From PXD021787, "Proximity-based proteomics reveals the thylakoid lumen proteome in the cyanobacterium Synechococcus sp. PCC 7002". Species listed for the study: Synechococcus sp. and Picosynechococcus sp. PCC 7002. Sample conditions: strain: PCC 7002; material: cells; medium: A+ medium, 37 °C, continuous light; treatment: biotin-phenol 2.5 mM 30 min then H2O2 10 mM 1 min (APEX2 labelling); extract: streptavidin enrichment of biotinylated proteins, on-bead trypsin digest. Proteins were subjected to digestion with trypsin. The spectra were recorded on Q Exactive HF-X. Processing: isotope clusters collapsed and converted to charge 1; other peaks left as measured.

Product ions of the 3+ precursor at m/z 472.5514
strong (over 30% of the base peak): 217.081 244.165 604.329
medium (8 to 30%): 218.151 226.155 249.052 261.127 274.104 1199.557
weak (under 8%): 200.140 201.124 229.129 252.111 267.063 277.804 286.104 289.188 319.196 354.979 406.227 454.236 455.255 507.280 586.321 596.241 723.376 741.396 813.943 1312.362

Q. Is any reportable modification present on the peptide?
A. No.

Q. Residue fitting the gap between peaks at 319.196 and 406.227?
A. gap=87.031; residue=serine (S); residue mass=87.032

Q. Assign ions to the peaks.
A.
- y2, 218.151
- y3, 319.196
- y4, 406.227
- y5, 507.280
- y6, 604.329
- y7, 741.396
- y12, 1199.557
- b2, 217.081
- y2-H2O, 200.140
- y2-NH3, 201.124
- y6-H2O, 586.321
- y7-H2O, 723.376
- b3-H2O, 286.104
- SAD internal, 274.104

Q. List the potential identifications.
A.
- SESADANHPTSTAK	99%